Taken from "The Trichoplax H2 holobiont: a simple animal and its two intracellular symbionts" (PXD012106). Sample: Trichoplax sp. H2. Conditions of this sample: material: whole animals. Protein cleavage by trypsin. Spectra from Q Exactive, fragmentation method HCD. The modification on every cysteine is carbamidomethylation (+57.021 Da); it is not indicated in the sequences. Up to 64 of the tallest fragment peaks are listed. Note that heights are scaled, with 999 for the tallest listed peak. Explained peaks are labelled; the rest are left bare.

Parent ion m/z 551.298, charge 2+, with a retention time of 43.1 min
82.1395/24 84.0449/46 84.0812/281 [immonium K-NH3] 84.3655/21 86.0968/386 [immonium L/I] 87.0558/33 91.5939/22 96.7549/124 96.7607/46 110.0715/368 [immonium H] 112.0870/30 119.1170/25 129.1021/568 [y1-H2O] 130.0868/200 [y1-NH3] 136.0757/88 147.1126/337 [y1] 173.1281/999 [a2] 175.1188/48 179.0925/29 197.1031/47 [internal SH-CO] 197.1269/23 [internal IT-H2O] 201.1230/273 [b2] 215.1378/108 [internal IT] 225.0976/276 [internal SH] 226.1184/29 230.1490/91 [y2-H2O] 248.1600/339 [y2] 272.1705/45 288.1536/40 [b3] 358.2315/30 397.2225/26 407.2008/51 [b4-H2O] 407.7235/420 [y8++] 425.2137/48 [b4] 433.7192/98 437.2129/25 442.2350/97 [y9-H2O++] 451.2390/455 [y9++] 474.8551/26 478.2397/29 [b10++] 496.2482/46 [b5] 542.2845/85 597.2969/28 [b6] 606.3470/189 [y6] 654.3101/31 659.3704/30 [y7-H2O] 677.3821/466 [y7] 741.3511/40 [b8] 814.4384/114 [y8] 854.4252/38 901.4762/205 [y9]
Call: SISHATSGITK
Confidence: very strong, 99%
Modified residues: none
Formula: C46H80N14O17
Theoretical neutral mass: 1100.5826 Da
Bonds covered: 8 of 10